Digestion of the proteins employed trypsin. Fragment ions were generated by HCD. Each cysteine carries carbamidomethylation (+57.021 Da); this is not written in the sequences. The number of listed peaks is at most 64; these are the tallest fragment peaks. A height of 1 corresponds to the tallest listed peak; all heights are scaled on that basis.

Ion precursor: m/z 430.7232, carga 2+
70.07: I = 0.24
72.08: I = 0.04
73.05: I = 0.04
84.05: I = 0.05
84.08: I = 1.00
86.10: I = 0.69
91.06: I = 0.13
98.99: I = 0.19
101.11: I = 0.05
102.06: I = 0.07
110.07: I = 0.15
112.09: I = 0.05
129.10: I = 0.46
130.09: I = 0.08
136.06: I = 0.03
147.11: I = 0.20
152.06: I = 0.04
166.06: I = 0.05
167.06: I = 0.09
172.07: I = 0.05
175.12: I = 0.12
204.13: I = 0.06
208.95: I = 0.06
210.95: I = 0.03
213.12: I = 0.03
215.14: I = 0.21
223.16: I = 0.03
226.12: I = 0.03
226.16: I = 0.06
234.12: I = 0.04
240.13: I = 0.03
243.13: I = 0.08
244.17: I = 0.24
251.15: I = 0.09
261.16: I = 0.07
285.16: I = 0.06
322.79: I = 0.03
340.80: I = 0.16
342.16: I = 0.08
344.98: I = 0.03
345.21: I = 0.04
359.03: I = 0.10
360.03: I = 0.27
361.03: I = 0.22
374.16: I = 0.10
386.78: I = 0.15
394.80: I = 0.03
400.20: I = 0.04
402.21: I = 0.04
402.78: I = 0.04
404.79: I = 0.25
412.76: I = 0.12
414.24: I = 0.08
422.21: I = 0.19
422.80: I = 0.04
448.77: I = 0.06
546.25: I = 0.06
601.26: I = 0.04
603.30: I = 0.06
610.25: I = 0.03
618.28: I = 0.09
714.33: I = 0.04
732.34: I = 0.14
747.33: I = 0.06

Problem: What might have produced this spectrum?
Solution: KEEETPK [0.99]

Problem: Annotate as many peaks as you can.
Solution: 84.08 K-NH3 immonium, 129.10 y1-H2O, 244.17 y2, 70.07 P immonium, 147.11 y1, 422.21 p-NH3 2+, 732.34 y6, 130.09 y1-NH3, 102.06 E immonium, 226.16 y2-H2O, 603.30 y5, 84.05 E-H2O immonium, 101.11 a1, 345.21 y3, 714.33 b6, 240.13 b2-H2O

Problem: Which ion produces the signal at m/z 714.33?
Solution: m/z 714.33 corresponds to b6, i.e. the first 6 residues (KEEETP), charge 1+.

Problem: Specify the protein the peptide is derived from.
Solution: Remodeling and spacing factor 1 (RSF1, Q96T23), residues 237 to 243.